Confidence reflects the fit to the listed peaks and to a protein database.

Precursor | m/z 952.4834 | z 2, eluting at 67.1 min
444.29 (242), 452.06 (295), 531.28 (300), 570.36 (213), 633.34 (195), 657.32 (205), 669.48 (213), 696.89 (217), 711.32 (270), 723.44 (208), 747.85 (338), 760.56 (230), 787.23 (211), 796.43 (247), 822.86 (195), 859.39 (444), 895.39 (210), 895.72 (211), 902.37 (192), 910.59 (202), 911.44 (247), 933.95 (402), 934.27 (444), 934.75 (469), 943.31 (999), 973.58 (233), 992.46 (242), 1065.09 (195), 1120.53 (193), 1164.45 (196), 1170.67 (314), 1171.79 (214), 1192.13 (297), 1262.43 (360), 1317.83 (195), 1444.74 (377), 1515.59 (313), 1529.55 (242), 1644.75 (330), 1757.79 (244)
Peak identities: 444.29 [b4] | 531.28 [b5] | 760.56 [b8] | 859.39 [b9] | 1444.74 [b15] | 1515.59 [b16] | 1644.75 [b17] | 822.86 [b17^2] | 1757.79 [b18] | 943.31 [precursor-H2O^2]
Proposed peptides:
  RTGESTAGVSAEQAVAELK - high
Molecular formula: C78H134N24O31 | Calculated monoisotopic mass: 1902.9647 Da | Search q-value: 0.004 | Protein: Peptidyl-prolyl cis-trans isomerase (AB1Y20_013902, A0AB34IHT3) | Protein's organism: Prymnesium parvum | Measured neutral mass: 1902.952 Da | Residues whose order the peaks leave open: R1-E4, T6-G8, S10-V15

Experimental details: Sample source (organism): Prymnesium parvum. Conditions of this sample: strain: 12B1; material: lyophilized cell pellet; extract: tryptic peptides (urea/SDS lysate). Digestion of the proteins employed trypsin. Mass spectrometer Orbitrap Fusion, fragmentation CID. Expect fragment mass errors of up to 0.5 m/z.